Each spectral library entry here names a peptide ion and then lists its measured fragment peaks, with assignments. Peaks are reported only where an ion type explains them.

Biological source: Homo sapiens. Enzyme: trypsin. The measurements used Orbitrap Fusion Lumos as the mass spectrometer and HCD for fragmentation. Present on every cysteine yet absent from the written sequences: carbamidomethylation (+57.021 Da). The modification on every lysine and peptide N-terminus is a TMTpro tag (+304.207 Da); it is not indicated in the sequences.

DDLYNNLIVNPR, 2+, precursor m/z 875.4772
175.119 29 y1
255.145 63 y2-NH3
272.172 80 y2
369.188 55 y3-NH3
386.214 33 y3
420.242 45 b1
485.283 29 y4
535.269 100 b2
598.369 24 y5
648.353 61 b3
811.415 45 b4
825.492 24 y7
866.971 33 p-NH3^2
867.466 59 p-NH3^2+i
925.457 21 b5
939.538 28 y8
1039.500 54 b6
1102.597 27 y9
1152.585 26 b7
1215.684 68 y10
1330.711 36 y11
Match confidence: 99%

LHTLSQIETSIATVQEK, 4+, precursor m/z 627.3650
228.134 6 int(VQ)
258.108 6 int(QE)
278.182 6 b2^2
281.680 6 y2-H2O^2
305.214 10 intact tag
319.701 12 b3-H2O^2
328.706 15 b3^2
345.709 27 y3-H2O^2
376.243 5 b4-H2O^2
385.248 10 b4^2
418.298 10 b1
419.759 7 b5-H2O^2
428.765 10 b5^2
451.320 100 y1
483.788 49 b6-H2O^2
492.793 68 b6^2
540.330 5 b7-H2O^2
549.335 67 b7^2
555.357 10 b2
562.352 14 y2-H2O
580.363 84 y2
604.850 6 b8-H2O^2
613.857 85 b8^2
655.375 48 b9-H2O^2
656.406 6 b3
664.380 31 b9^2
698.891 74 b10-H2O^2
707.896 22 b10^2
708.420 69 y3
755.433 24 b11-H2O^2
769.489 17 b4
799.956 5 b12^2
800.458 7 b12^2+i
807.489 14 y4
841.475 7 b13-H2O^2
841.976 8 b13-H2O^2+i
856.520 9 b5
908.536 6 y5
966.568 5 b6-H2O
984.578 12 b6
1097.662 10 b7
1226.705 8 b8
Match confidence: 99%

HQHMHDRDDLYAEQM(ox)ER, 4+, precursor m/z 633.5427
110.071 55 H immonium
136.075 59 Y immonium
175.118 30 y1
269.106 8 int(HM)
285.669 14 b2^2
304.161 11 y2
354.199 39 b3^2
387.198 14 y3-CH4SO
414.278 23 a1
419.719 8 b4^2
442.273 71 b1
492.895 100 b9^3
515.256 34 y4-CH4SO
530.589 17 b10^3
570.332 55 b2
579.255 12 y4
584.944 14 b11^3
608.623 16 b12^3
617.542 20 p-CH4SO^4
617.793 50 p-CH4SO^4+i
618.043 22 p-CH4SO^4+2i
644.299 35 y5-CH4SO
651.636 8 b13^3
708.297 23 y5
715.336 49 y6-CH4SO
730.326 17 b9-NH3^2
738.839 55 b9^2
779.335 36 y6
795.381 30 b10^2
815.365 47 y13-CH4SO^2
847.364 14 y13^2
847.865 18 y13^2+i
876.912 19 b11^2
878.400 20 y7-CH4SO
880.885 43 y14-CH4SO^2
912.431 9 b12^2
912.883 12 y14^2
942.398 8 y7
991.483 29 y8-CH4SO
1055.481 12 y8
Match confidence: 99%